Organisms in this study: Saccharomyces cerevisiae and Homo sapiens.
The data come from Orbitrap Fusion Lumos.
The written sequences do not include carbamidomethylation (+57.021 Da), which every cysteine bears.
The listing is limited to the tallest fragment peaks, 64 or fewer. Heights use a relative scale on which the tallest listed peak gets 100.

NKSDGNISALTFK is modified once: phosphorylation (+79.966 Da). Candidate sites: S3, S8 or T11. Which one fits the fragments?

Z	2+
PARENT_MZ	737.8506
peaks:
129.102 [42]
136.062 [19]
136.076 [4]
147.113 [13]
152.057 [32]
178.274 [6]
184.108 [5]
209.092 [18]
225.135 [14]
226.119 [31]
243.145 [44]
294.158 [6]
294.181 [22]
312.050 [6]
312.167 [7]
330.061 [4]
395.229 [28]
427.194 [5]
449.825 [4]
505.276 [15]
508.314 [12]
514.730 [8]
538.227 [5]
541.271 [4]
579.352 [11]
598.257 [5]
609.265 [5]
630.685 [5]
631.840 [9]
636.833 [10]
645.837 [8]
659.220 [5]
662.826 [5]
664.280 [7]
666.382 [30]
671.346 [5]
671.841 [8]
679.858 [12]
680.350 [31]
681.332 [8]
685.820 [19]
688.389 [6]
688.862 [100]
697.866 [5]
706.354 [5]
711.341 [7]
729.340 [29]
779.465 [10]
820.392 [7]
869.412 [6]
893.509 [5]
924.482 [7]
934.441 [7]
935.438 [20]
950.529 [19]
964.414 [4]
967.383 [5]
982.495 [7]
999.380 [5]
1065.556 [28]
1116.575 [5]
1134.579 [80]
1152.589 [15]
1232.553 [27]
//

A fit to y6+ at 666.382, y9+ at 950.529 and y10+ at 1065.556 is obtained with S3 and not with S8. Supporting ion data: y3+ at 395.229, y6+ at 666.382 and y10+ at 1065.556. Fit: S3, not T11. The modification is on S3: NKS(+79.97)DGNISALTFK.

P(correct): 0.99
Marked peaks: 129.10 [y1-H2O+], 147.11 [y1+], 225.14 [b2-H2O+], 226.12 [b2-NH3+], 243.15 [b2+], 294.18 [y2+], 312.17 [b3-H3PO4+], 395.23 [y3+], 427.19 [b4-H3PO4+], 508.31 [y4+], 579.35 [y5+], 598.26 [b6-H3PO4+], 631.84 [y12-H3PO4++], 666.38 [y6+], 688.86 [parent-H3PO4++], 711.34 [b7-H3PO4+], 729.34 [parent-NH3++], 779.47 [y7+], 869.41 [b9-H3PO4+], 893.51 [y8+], 950.53 [y9+], 967.38 [b9+], 982.50 [b10-H3PO4+], 1065.56 [y10+], 1134.58 [y11-H3PO4+], 1232.55 [y11+]